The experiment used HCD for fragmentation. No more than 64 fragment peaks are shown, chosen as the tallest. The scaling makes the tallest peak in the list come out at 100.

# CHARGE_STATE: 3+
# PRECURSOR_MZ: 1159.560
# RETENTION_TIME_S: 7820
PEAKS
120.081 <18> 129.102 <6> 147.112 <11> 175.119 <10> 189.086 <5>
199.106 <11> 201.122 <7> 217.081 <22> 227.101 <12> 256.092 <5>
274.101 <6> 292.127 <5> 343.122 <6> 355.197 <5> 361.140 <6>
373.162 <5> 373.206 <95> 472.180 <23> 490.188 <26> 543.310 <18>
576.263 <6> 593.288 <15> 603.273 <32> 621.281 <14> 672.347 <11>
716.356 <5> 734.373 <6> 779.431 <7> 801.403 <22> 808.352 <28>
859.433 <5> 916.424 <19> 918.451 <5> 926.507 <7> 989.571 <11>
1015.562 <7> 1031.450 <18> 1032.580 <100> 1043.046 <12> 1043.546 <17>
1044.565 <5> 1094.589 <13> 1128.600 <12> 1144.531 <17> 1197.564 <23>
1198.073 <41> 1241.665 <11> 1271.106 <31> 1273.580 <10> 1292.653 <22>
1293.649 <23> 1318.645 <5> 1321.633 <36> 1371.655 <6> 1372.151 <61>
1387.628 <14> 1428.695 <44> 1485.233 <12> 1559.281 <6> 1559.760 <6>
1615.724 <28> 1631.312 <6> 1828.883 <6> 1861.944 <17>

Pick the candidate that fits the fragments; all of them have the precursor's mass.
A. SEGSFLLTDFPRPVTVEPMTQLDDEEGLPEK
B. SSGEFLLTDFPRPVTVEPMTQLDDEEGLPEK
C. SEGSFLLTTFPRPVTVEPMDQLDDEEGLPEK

The answer is C, SEGSFLLTTFPRPVTVEPMDQLDDEEGLPEK. Tally of matched b and y ions: 17 for A, 15 for B and 23 for C.

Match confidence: 0.99
Peak assignments: y1 at 147.112; y3 at 373.206; y5 at 543.310; y6 at 672.347; y7 at 801.403; y8 at 916.424; y9 at 1031.450; y10 at 1144.531; y12 at 1387.628; y14 at 1615.724; y14++ at 808.352; y21++ at 1197.564; y22++ at 1271.106; y23++ at 1321.633; y24++ at 1372.151; y25++ at 1428.695; y26++ at 1485.233; b2 at 217.081; b3 at 274.101; b4 at 361.140; b6 at 621.281; b7 at 734.373; b17 at 1861.944; y1-H2O at 129.102; y3-H2O at 355.197; b3-H2O at 256.092; b4-H2O at 343.122; b5-H2O at 490.188; b6-H2O at 603.273; b7-H2O at 716.356; b9-H2O at 918.451; a2 at 189.086; a6 at 593.288; internal-EP-CO at 199.106; internal-VT at 201.122; internal-EP at 227.101; internal-GSF at 292.127; internal-PMDQ at 472.180; imm(F) at 120.081; y21++ isotope at 1198.073